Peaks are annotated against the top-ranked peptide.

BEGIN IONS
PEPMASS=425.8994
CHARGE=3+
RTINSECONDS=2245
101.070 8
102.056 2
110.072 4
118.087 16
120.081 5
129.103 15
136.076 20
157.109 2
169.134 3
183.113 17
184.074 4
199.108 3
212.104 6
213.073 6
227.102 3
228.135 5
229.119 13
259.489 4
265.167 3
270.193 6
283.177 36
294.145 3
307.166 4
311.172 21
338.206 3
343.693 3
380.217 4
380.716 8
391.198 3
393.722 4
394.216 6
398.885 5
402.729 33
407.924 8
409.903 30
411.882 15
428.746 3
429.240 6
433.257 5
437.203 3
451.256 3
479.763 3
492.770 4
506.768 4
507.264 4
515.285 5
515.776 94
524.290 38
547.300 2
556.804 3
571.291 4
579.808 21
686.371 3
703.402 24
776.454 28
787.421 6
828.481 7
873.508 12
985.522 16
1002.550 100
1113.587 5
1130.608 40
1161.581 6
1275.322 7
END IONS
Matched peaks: 101.070: imm. Q; 102.056: imm. E; 118.087: y1; 136.076: imm. Y; 228.135: y2-H2O; 229.119: y2-NH3; 270.193: b2; 343.693: b5-NH3^2; 391.198: internal-LYN; 393.722: b6-H2O^2; 394.216: b6-NH3^2; 402.729: b6^2; 433.257: b3; 451.256: b7^2; 506.768: b8-H2O^2; 507.264: b8-NH3^2; 515.776: b8^2; 547.300: b4; 571.291: b9-NH3^2; 579.808: b9^2; 686.371: b5-NH3; 703.402: b5; 787.421: b6-NH3
Peptide call: RLYNRTPEQV
Confidence: secure
Chemical formula: C55H90N18O17
Theoretical neutral mass: 1274.6731 Da
Mass error: +2.5 ppm
Matched intensity: 37%
Bonds covered: 8 of 9
Precursor neutral mass: 1274.676 Da
Residues whose order the peaks leave open: R1-L2

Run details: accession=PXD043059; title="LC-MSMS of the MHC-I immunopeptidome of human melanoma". The sample under study is from Homo sapiens. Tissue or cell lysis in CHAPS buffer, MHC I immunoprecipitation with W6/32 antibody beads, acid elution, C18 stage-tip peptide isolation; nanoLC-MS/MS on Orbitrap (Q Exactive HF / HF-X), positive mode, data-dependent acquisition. The sample: extract: MHC class I immunoprecipitated peptides. Protease: none.